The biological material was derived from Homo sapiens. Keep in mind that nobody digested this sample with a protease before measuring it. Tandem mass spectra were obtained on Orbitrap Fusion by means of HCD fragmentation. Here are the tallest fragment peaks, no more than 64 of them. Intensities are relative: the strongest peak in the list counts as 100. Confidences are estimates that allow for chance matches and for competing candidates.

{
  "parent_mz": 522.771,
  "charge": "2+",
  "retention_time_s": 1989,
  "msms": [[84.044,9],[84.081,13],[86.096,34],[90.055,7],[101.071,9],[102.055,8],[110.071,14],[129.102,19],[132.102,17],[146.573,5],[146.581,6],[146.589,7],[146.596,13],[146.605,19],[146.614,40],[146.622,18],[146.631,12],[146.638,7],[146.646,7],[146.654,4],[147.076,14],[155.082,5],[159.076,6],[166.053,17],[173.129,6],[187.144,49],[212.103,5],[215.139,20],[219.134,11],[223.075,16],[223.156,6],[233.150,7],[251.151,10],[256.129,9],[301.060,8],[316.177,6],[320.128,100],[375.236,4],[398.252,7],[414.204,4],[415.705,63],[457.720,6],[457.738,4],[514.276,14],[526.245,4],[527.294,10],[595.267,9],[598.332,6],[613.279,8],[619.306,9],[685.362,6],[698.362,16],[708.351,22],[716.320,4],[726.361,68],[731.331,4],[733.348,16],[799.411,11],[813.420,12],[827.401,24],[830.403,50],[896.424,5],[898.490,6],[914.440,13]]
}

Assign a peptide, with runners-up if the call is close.
- TLPNDETRV	98%

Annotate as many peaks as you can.
* 84.04 = immonium E-H2O
* 86.10 = immonium L/I
* 102.06 = immonium E
* 187.14 = a2
* 215.14 = b2
* 375.24 = y3
* 415.71 = y7 2+
* 619.31 = y5
* 716.32 = y6-NH3
* 733.35 = y6
* 830.40 = y7
Likely also present: RLQEGNESL [z=2] - y1 132.10, y2 219.13, b3 398.25, b4 527.29, b6 698.36, b7 827.40, b8 914.44